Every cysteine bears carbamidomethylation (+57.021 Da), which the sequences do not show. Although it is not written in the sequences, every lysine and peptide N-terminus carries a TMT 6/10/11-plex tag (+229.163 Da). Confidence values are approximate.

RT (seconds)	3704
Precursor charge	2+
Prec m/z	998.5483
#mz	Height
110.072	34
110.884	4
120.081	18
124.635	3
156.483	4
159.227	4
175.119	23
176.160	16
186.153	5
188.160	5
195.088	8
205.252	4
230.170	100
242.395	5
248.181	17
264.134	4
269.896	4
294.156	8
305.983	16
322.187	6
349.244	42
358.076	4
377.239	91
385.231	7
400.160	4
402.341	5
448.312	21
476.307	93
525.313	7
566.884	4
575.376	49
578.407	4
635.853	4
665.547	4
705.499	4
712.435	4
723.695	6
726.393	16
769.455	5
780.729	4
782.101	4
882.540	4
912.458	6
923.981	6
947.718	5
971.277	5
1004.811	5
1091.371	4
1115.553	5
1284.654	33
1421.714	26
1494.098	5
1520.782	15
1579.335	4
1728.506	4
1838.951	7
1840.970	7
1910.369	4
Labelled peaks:
mz,ion
175.119,y1 +R
322.187,y2 +F
726.393,y5 +QYI
912.458,y7 +GE
1284.654,y11
1421.714,y12 +H
1520.782,y13 +V
377.239,b1 +F
476.307,b2 +V
575.376,b3 +V
712.435,b4 +H
769.455,b5 +G
882.540,b6 +L
635.853,b10 2+
349.244,a1
448.312,a2
195.088,int(HG)
294.156,int(VHG)
110.072,imm. H
120.081,imm. F
230.170,tag ion
Likeliest peptide: FVVHGLTTGEQYIFR, 99%
Chemical formula: C91[13C]4H143N22[15N]O24 | Mass error: +2.0 ppm | Matched intensity: 74% | Bond coverage: 10 of 14 | Species: Mus musculus | Neutral mass: 1995.082 Da | Order taken from the database: G9-E10, Q11-I13

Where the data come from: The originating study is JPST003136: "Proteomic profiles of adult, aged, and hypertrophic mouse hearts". Organism: Mus musculus. Conditions of this sample: strain: C57BL/6J; material: heart left ventricle. Cleaved with trypsin. Data were collected with HCD fragmentation on Q Exactive.